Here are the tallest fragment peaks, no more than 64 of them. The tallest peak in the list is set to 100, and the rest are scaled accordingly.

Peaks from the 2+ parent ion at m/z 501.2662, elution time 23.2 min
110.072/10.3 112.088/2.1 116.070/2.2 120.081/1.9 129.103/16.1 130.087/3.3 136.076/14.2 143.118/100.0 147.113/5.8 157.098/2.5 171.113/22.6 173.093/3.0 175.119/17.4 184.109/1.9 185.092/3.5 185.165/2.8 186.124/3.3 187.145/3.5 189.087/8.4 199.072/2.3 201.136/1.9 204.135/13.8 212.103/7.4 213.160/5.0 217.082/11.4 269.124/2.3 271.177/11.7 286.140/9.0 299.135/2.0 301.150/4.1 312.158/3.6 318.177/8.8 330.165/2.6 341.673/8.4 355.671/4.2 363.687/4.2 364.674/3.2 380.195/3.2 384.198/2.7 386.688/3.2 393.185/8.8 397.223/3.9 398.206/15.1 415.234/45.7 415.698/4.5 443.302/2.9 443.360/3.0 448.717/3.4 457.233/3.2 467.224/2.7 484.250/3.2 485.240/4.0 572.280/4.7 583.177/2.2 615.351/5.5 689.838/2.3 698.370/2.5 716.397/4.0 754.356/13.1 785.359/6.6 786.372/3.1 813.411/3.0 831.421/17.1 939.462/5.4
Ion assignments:
147.113: y1 +K
204.135: y2 +G
318.177: y3 +N
415.234: y4 +P
615.351: y6 +IS
716.397: y7 +T
831.421: y8 +D
171.113: b2 +AV
286.140: b3 +D
129.103: y1-H2O
130.087: y1-NH3
186.124: y2-H2O
301.150: y3-NH3
397.223: y4-H2O
398.206: y4-NH3
484.250: y5-H2O
485.240: y5-NH3
813.411: y8-H2O
457.233: y9-NH3^2
143.118: a2
157.098: internal SP-CO
184.109: internal PN-CO
185.092: internal SP
189.087: internal DT-CO
199.072: internal DT-H2O
212.103: internal PN
217.082: internal DT
269.124: internal PNG
299.135: internal SPN
312.158: internal DTI-H2O
330.165: internal DTI
Proposed peptide: AVDTISPNGK
Assignment confidence: confident, 99%
Molecular formula: C42H72N12O16 | Share of listed intensity explained: 67% | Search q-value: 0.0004 | Protein: VWA domain-containing protein (FUT82_10550, A0A0B7GYV4) | Residues: 98-107 | Neutral mass: 1000.518 Da

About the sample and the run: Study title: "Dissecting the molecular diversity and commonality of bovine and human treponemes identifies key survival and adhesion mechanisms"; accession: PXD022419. Recorded for this sample: material: cell pellet. The digest was prepared with trypsin. Spectrometer: Q Exactive.